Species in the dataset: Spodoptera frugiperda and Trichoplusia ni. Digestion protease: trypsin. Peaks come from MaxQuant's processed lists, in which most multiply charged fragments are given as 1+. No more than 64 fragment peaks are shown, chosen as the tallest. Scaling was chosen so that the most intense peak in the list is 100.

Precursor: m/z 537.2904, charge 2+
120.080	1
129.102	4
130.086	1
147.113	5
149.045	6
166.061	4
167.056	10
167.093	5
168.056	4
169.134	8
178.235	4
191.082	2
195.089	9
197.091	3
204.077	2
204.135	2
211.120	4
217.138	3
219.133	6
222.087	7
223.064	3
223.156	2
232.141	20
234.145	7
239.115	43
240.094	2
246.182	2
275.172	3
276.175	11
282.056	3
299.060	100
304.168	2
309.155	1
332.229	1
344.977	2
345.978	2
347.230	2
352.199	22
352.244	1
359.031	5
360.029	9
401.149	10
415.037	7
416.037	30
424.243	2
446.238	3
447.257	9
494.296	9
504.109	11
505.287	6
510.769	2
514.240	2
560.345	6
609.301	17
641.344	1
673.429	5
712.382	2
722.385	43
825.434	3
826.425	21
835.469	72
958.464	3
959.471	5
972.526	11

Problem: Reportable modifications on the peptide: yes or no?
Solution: No, none to report.

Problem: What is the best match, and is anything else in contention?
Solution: THLLYVDGR
How sure: 99%
Alternatives: none close

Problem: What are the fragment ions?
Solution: 232.141 [y2], 446.238 [y4], 609.301 [y5], 722.385 [y6], 835.469 [y7], 972.526 [y8], 239.115 [b2], 352.199 [b3], 211.120 [a2]

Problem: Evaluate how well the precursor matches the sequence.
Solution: Calculation gives m/z 537.2905, hence an error of -0.3 ppm.

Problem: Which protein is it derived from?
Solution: Kelch-like protein diablo (LOC113493712, A0A7E5VGR5, Trichoplusia ni), residues 237 to 245.

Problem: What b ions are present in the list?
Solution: b2 and b3.